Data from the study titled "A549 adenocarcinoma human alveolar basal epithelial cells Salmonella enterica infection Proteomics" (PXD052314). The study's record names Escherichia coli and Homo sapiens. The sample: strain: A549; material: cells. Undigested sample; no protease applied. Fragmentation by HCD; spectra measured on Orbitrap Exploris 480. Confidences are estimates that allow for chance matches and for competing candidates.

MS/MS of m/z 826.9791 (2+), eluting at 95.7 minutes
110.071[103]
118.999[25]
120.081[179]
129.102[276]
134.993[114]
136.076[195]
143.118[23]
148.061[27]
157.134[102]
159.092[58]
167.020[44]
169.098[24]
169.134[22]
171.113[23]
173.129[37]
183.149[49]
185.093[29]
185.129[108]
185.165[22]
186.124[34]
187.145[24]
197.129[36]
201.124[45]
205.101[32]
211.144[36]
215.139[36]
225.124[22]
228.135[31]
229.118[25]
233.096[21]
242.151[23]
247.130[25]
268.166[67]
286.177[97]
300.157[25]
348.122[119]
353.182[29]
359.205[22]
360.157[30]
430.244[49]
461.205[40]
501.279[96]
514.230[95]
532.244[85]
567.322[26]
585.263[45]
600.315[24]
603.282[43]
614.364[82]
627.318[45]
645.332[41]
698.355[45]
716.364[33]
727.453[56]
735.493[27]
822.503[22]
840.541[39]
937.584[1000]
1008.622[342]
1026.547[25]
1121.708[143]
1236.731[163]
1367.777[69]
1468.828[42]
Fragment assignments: 157.134 a2, 169.098 internal AP, 183.149 internal PL-CO, 185.093 y2-H2O, 185.129 b2, 187.145 internal LT-CO, 197.129 internal LT-H2O, 201.124 internal DL-CO, 205.101 internal TM-CO, 211.144 internal PL, 215.139 internal LT, 229.118 internal DL, 233.096 internal TM, 268.166 b3-H2O, 286.177 b3, 300.157 internal DLA, 348.122 internal TMD, 359.205 y3, 360.157 internal MDL, 430.244 y4, 461.205 internal LTMD, 501.279 y5, 514.230 b5-H2O, 532.244 b5, 614.364 y6, 627.318 b6-H2O, 645.332 b6, 698.355 b7-H2O, 716.364 b7, 727.453 y7, 840.541 y8, 937.584 y9, 1008.622 y10, 1121.708 y11, 1236.731 y12, 1367.777 y13, 1468.828 y14
Peptide call: ALTMDLAPLLLAARSP (prob. 90%)
PTMs: none; Formula: C74H129N19O21S; Precursor mass error: +6.4 ppm; Matched intensity: 69%; Protein: UPF0598 protein C8orf82 (C8orf82, Q6P1X6); Species: Homo sapiens